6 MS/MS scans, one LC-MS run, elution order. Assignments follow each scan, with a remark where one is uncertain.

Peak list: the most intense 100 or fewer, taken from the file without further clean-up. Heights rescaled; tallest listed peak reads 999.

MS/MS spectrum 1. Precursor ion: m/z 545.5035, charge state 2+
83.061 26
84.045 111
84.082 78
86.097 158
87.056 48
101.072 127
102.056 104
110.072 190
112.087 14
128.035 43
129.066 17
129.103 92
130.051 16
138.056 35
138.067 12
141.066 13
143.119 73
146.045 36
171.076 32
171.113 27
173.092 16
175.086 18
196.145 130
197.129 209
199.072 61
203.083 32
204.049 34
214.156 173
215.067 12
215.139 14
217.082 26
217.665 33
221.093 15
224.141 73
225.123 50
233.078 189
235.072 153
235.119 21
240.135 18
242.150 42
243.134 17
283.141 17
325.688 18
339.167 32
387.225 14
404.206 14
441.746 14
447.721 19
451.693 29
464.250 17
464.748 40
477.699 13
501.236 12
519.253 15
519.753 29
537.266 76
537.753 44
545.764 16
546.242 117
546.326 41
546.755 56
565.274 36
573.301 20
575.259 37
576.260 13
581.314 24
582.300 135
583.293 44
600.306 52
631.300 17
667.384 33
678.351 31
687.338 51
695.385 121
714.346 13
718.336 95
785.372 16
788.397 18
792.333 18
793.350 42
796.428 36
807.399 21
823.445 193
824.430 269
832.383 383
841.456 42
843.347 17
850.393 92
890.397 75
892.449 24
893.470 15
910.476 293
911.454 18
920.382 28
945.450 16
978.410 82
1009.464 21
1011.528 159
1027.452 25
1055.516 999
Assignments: nothing assigned
Proposed peptide: unidentified

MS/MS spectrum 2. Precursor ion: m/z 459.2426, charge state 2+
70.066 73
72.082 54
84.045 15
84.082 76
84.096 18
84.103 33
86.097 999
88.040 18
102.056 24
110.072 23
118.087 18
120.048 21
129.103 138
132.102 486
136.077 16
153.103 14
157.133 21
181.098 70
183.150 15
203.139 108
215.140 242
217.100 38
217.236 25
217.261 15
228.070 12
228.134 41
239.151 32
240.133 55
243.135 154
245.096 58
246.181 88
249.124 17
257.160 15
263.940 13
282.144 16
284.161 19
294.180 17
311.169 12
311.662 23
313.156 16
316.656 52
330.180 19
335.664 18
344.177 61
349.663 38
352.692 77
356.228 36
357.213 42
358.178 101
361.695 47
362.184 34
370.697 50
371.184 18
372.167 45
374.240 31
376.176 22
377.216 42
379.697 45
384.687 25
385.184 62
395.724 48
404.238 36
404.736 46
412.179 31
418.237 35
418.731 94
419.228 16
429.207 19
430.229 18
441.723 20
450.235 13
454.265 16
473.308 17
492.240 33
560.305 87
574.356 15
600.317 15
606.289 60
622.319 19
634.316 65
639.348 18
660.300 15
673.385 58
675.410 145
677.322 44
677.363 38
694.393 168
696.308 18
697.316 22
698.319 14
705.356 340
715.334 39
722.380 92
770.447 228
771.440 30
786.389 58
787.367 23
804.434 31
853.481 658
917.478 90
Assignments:
y1 +L	132.10
y2 +A	203.14
y5 +KDN	560.31
y6 +I	673.39
y7 +P	770.45
b2 +M[Oxidation]P	245.10
b3 +I	358.18
b6 +KDN	715.33
b7 +A	786.39
y7-NH3(2+)	377.22
b2-CH4SO	181.10
b3-CH4SO	294.18
b6-NH3(2+)	349.66
b7-CH4SO	722.38
b7-H2O(2+)	384.69
b7-NH3(2+)	385.18
a1	120.05
a2	217.10
a3	330.18
precursor-H2O(2+)	450.24
precursor	917.48
int. IKD	357.21
int. KDNA	429.21
int. PIKD	454.27
int. PIKDNA	639.35
imm(P)	70.07
imm(K-NH3)	84.08
imm(L/I)	86.10
imm(D)	88.04
Proposed peptide: M[Oxidation]PIKDNAL (0.60)

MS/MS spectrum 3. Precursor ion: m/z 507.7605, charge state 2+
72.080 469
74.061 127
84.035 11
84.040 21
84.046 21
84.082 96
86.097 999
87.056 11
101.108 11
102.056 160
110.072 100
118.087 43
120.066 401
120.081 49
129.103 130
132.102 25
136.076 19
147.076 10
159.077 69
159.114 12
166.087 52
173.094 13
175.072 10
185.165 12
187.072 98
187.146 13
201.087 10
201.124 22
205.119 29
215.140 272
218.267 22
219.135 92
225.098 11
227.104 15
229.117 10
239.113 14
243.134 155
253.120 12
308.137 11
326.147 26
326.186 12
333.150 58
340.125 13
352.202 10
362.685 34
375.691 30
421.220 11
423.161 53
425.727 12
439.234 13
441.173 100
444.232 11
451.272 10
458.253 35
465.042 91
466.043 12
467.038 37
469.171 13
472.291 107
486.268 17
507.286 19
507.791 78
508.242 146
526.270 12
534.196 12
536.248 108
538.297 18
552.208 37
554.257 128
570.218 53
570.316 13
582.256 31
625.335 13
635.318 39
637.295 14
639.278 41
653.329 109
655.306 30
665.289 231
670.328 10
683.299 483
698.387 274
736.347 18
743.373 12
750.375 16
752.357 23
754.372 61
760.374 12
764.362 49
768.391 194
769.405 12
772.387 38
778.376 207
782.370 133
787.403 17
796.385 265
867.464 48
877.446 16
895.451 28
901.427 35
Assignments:
y1 +T	120.07
y2 +V	219.14
y7	772.39
y8 +E	901.43
b2 +IE	243.13
b5 +DSH	582.26
b6 +T	683.30
b7 +L	796.39
b8 +V	895.45
y1-H2O	102.06
y2-H2O	201.12
y7-H2O	754.37
b6-H2O	665.29
b6-H2O(2+)	333.15
b7-H2O	778.38
b8-H2O	877.45
a2	215.14
a5	554.26
a6	655.31
a7	768.39
a8	867.46
int. SH	225.10
int. HT	239.11
int. SHT-H2O	308.14
int. SHT	326.15
int. DSH	340.13
int. HTL	352.20
int. SHTL	439.23
int. DSHT	441.17
int. EDSH	469.17
imm(V)	72.08
imm(T)	74.06
imm(E-H2O)	84.05
imm(L/I)	86.10
imm(H)	110.07
Proposed peptide: IEDSHTLVT (0.85); else LDTHSELVT (0.10)
Different peptides fit this precursor.
Precursor mass error: +3.5 ppm
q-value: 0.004
Protein's organism: Homo sapiens

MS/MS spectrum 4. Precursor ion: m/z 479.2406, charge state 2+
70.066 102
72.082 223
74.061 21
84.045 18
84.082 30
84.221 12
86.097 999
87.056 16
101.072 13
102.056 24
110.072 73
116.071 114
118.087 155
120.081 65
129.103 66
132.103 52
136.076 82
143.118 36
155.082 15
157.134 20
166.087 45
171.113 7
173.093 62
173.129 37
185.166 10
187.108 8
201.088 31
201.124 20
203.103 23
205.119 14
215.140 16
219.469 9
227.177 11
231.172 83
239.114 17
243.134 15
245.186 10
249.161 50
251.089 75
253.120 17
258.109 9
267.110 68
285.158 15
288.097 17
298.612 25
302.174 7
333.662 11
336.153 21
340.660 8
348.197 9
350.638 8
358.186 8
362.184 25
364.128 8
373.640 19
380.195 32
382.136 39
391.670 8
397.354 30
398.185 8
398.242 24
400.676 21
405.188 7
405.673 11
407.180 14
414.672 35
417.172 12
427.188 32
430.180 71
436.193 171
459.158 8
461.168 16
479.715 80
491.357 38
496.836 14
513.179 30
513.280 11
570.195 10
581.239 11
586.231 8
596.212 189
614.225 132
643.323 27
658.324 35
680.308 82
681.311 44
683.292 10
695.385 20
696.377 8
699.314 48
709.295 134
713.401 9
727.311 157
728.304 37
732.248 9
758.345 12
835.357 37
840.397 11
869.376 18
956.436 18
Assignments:
y1 +V	118.09
y2 +L	231.17
b2 +HE	267.11
b3 +D	382.14
b4 +M	513.18
b5 +T	614.23
b6 +L	727.31
b7 +L	840.40
b3-H2O	364.13
b5-H2O	596.21
b5-H2O(2+)	298.61
b6-H2O	709.30
a2	239.11
a5	586.23
a6	699.31
int. TL	215.14
int. LL	227.18
imm(V)	72.08
imm(T)	74.06
imm(E-H2O)	84.05
imm(L/I)	86.10
imm(E)	102.06
imm(H)	110.07
Proposed peptide: HEDMTLLV (0.90)
Precursor mass error: +3.1 ppm
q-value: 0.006
Protein's organism: Homo sapiens

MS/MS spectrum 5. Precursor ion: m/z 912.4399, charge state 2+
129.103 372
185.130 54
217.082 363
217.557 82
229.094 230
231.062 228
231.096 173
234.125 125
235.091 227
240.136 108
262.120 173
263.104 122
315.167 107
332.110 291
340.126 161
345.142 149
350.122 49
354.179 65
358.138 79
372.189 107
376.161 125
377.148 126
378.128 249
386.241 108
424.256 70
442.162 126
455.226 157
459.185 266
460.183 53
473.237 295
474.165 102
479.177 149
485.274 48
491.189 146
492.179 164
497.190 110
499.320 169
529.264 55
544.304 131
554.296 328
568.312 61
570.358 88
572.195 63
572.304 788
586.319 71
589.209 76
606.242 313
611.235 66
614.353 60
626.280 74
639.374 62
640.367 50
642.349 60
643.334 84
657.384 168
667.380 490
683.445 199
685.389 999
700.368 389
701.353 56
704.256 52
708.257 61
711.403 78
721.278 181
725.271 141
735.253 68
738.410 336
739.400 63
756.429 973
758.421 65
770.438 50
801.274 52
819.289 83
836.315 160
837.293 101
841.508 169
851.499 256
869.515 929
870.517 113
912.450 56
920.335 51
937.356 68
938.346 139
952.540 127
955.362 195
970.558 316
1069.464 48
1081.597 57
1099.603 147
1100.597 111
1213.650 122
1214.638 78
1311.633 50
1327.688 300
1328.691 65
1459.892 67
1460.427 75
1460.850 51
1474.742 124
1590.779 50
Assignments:
y2 +DT	235.09
y3 +D	350.12
y4 +F	497.19
y5 +N	611.24
y6 +N	725.27
y8 +TE	955.36
b3 +ADK	315.17
b4 +G	372.19
b5 +T	473.24
b6 +V	572.30
b7 +L	685.39
b8 +A	756.43
b9 +L	869.52
b10 +T	970.56
b11 +E	1099.60
b12 +N	1213.65
b13 +N	1327.69
b14 +F	1474.74
y2-H2O	217.08
y3-H2O	332.11
y4-H2O	479.18
y6-NH3	708.26
y7-H2O	836.32
y7-NH3	837.29
y8-H2O	937.36
y8-NH3	938.35
b4-H2O	354.18
b5-H2O	455.23
b6-H2O	554.30
b7-H2O	667.38
b8-H2O	738.41
b8-NH3	739.40
b9-H2O	851.50
b10-H2O	952.54
b11-H2O	1081.60
int. LA	185.13
int. NN	229.09
int. DD	231.06
int. TE	231.10
int. NF-CO	234.13
int. NF	262.12
int. FD	263.10
int. ENN-H2O	340.13
int. TEN	345.14
int. ENN	358.14
int. NNF	376.16
int. NFD	377.15
int. FDD	378.13
int. KGTV	386.24
int. TENN	459.19
int. NNFD	491.19
b9 13C	870.52
b11 13C	1100.60
b13 13C	1328.69
Proposed peptide: ADKGTVLALTENNFDDT (0.99)
Precursor mass error: +3.7 ppm
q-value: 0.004
Protein's organism: Homo sapiens

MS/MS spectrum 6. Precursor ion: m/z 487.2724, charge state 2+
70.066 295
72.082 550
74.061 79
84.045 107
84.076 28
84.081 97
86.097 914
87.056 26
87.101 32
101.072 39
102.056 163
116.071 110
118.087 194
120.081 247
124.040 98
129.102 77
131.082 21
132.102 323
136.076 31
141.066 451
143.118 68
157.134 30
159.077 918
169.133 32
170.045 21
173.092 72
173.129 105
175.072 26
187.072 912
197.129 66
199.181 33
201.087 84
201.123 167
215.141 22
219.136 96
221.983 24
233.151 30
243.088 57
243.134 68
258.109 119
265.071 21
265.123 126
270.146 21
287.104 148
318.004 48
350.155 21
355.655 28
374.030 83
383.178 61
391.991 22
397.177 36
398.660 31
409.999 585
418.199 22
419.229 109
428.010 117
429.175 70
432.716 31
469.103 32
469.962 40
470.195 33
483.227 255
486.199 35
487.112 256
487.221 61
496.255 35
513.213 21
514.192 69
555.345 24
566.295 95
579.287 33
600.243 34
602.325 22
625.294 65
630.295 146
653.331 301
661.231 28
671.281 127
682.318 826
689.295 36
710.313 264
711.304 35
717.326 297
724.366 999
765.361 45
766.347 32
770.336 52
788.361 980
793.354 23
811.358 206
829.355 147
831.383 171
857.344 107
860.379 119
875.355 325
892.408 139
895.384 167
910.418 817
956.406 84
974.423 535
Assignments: nothing assigned
Proposed peptide: unidentified

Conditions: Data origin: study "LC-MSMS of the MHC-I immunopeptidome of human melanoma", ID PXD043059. This sample is of Homo sapiens origin. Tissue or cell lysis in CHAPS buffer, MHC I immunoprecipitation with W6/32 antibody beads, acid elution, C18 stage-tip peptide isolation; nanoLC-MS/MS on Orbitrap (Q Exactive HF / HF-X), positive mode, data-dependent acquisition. Recorded for this sample: extract: MHC class I immunoprecipitated peptides. Protease: none.